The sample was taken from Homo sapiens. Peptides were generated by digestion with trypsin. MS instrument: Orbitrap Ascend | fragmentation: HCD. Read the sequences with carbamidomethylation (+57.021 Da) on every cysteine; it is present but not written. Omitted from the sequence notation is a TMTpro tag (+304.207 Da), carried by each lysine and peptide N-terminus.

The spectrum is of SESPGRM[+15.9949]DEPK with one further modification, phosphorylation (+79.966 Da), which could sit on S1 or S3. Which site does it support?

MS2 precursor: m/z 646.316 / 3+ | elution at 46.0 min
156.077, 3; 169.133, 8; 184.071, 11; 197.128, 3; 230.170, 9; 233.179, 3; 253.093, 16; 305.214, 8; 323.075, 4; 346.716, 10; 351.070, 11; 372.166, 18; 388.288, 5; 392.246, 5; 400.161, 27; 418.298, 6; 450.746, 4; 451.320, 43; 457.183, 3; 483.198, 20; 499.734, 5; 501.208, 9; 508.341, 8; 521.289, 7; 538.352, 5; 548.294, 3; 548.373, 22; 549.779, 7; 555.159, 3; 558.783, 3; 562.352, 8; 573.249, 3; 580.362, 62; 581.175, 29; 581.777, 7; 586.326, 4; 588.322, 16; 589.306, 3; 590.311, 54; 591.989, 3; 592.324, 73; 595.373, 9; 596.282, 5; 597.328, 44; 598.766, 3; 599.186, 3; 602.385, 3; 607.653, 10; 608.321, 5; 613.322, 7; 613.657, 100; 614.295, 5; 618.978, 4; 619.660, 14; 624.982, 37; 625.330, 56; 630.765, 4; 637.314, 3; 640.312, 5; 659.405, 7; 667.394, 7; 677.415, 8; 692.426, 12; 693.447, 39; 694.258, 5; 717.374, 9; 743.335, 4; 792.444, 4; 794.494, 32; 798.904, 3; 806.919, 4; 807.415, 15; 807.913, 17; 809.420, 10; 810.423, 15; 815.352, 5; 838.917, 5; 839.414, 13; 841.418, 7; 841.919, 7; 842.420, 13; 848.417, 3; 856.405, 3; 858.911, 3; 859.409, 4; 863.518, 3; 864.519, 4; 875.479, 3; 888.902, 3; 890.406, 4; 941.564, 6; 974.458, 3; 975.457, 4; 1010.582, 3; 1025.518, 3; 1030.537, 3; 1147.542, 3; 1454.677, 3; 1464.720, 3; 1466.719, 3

S3 bears the modification, and the peptide is SES[+79.9663]PGRM[+15.9949]DEPK. The ion evidence from b1 at 392.246 and b2 at 521.289 matches a modified S3 and not a modification on S1.

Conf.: high
Ion assignments:
  451.320 y1
  548.373 y2
  677.415 y3
  792.444 y4
  548.294 y6²⁺
  625.330 y8²⁺
  392.246 b1
  521.289 b2
  499.734 b6²⁺
  573.249 b7²⁺
  630.765 b8²⁺
  659.405 y3-H2O
  875.479 y5-CH4SO
  590.311 b3-H3PO4
  450.746 b6-H3PO4²⁺
  581.777 b8-H3PO4²⁺
  613.657 p-H3PO4³⁺
  624.982 p-CH4SO³⁺
  640.312 p-H2O³⁺
  305.214 cleaved tag